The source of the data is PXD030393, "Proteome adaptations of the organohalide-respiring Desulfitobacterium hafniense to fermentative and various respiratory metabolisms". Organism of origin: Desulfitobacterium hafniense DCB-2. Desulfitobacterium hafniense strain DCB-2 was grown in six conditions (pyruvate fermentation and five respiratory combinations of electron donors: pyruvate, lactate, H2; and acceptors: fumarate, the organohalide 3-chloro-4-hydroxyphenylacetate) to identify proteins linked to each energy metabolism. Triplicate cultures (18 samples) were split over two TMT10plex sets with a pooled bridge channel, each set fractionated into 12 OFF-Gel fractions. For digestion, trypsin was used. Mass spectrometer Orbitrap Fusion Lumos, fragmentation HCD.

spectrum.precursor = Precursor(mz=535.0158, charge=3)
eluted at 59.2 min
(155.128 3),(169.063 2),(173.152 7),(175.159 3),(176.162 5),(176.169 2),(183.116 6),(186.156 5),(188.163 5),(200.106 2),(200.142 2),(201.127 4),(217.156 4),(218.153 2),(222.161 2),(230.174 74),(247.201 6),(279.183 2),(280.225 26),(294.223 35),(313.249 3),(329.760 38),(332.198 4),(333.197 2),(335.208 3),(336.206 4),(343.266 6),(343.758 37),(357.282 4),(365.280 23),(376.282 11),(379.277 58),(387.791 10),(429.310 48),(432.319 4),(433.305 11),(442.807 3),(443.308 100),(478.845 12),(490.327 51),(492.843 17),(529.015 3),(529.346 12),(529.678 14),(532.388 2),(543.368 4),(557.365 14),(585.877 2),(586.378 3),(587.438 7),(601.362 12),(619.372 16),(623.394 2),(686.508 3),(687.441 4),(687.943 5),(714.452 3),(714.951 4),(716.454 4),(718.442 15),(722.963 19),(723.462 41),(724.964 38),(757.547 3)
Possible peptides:
  [+229.1629]-K[+229.1629]VAQVEGGK[+229.1629], very strong
Modifications: a TMT 6/10/11-plex tag on the N-terminus, a TMT 6/10/11-plex tag on K1 and a TMT 6/10/11-plex tag on K9; Molecular formula: C63[13C]12H130N15[15N]3O19; Precursor error: +11.4 ppm; Precursor neutral mass: 1602.026 Da; Residues whose order the peaks leave open: none
Peak labels: int AQ (200.11), y2++ (217.16), intact tag (230.17), b1++ (294.22), b2++ (343.76), y1 (376.28), b3++ (379.28), y2 (433.31), b4++ (443.31), y3 (490.33), b5++ (492.84), prec-H2O+++ (529.02), prec-NH3+++ (529.35), prec-NH3+++ 13C (529.68), b6++ (557.37), b7++ (585.88), b7++ 13C (586.38), b1 (587.44), y4-H2O (601.36), y4 (619.37), b2 (686.51), y5 (718.44), b3 (757.55)